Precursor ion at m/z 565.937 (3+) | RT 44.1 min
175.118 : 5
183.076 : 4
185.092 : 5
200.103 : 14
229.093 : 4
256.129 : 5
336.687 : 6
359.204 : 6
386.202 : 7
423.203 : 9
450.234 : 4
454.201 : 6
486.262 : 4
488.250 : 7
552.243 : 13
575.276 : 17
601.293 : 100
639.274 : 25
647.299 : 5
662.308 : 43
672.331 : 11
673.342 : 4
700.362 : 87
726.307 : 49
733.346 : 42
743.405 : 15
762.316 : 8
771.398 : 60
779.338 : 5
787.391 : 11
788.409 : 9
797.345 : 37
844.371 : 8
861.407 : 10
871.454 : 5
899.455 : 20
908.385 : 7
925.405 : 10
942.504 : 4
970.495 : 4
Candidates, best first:
  IRDTDVAQASSEM(ox)TR (99%)
PTMs: oxidation on M13
Cleavages seen: 10 of 14
Stretches of unproven order: I1-T4, M13-T14
Ion assignments:
- 175.118: y1+
- 423.203: y3+
- 552.243: y4+
- 639.274: y5+
- 726.307: y6+
- 797.345: y7+
- 925.405: y8+
- 486.262: b4+
- 601.293: b5+
- 700.362: b6+
- 771.398: b7+
- 386.202: b7++
- 899.455: b8+
- 450.234: b8++
- 970.495: b9+
- 359.204: y3-CH4SO+
- 575.276: y5-CH4SO+
- 662.308: y6-CH4SO+
- 733.346: y7-CH4SO+
- 779.338: y7-H2O+
- 861.407: y8-CH4SO+
- 908.385: y8-NH3+
- 454.201: y8-H2O++
- 743.405: a7+
- 942.504: a9+
- 200.103: int(AQ)

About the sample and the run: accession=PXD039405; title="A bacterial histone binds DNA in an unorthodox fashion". Experimental condition: organism: Bdellovibrio bacteriovorus; material: cells; extract: whole cell extract; method: Q Exactive, HCD, 120 min gradient. Digestion protease: trypsin. Fragmentation type: HCD.